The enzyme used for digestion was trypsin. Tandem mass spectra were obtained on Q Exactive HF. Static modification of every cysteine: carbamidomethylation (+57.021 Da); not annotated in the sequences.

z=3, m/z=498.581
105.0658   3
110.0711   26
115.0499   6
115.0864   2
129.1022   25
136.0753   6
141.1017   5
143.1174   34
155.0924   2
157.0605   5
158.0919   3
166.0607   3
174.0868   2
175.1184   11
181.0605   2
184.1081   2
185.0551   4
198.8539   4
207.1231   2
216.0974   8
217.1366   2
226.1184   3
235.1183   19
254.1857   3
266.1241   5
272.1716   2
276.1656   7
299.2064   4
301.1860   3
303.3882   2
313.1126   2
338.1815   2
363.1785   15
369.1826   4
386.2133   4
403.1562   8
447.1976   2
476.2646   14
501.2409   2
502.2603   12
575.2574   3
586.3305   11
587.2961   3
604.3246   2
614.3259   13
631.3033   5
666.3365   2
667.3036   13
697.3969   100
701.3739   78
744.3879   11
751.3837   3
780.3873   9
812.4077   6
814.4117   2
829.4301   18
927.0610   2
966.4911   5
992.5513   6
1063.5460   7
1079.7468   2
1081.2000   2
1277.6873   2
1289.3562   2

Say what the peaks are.
701.3739 -> y6, 110.0711 -> imm(H), 829.4301 -> y7, 363.1785 -> y3, 476.2646 -> y4, 175.1184 -> y1, 1063.5460 -> y9, 812.4077 -> y7-17, 966.4911 -> y8, 185.0551 -> b2-17, 158.0919 -> y1-17, 587.2961 -> y5-17, 604.3246 -> y5, 174.0868 -> a2, 313.1126 -> b3-17

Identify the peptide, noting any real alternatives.
SNQTPHQPQLGMR, probability 99%